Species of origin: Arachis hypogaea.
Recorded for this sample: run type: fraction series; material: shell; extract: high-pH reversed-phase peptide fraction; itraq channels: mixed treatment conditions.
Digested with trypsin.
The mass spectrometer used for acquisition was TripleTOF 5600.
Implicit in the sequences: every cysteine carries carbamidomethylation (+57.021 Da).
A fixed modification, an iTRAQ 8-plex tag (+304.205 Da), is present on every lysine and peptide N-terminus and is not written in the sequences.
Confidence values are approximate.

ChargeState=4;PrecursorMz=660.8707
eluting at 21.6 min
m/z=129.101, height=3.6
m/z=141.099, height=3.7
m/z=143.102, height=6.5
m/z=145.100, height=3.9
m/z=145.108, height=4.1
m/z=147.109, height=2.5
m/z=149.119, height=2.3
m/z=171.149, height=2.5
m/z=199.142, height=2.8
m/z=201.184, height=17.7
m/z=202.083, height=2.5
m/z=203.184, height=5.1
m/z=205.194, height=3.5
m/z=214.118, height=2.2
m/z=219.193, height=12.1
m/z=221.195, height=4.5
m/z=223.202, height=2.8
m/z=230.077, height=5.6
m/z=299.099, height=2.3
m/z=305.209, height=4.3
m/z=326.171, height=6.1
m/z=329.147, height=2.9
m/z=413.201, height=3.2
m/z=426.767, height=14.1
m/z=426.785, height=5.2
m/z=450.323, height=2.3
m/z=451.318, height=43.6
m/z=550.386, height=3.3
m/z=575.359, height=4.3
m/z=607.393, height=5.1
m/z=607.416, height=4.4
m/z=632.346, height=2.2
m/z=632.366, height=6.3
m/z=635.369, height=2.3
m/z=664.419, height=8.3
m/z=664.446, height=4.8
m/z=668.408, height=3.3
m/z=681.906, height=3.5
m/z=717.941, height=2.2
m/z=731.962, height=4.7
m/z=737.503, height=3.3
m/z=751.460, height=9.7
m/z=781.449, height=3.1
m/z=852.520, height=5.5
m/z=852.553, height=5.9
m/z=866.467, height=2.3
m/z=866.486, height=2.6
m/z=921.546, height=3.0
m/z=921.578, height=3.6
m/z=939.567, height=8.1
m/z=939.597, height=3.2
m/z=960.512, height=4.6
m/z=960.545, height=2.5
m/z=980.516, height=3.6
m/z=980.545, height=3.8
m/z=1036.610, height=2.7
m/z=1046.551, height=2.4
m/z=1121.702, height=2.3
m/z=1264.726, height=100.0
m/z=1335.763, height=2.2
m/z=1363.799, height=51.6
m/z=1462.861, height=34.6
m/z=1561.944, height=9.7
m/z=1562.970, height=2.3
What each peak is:
- 1264.726: b6
- 1363.799: b7
- 451.318: y1
- 1462.861: b8
- 426.767: b2²⁺
- 751.460: y5
- 1561.944: b9
- 664.419: y4
- 939.567: b3
- 326.171: internal PLD
- 852.553: b2
- 230.077: internal ND
- 607.416: y3
- 305.209: intact tag
- 575.359: b5²⁺
- 980.545: y7
- 550.386: y2
- 737.503: b1
- 413.201: internal DSPL
- 781.449: b9²⁺
- 921.546: b3-H2O
- 329.147: internal VND
- 199.142: internal VV
- 1036.610: b4
- 866.486: y6
- 202.083: internal SGG
- 171.149: internal VV-CO
- 1562.970: b9 iso1
- 214.118: internal VN
First choice: KDSPLDVVVVNDSGGVK
P(correct): 99%
Modifications: only the fixed ones | Chemical formula: C95[13C]21H198N29[15N]3O36 | Calculated monoisotopic mass: 2639.5262 Da | Intensity explained: 70% | Cleavages seen: 16 of 16 | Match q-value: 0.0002 | Measured neutral mass: 2639.454 Da | Order not fixed by the main ion series: none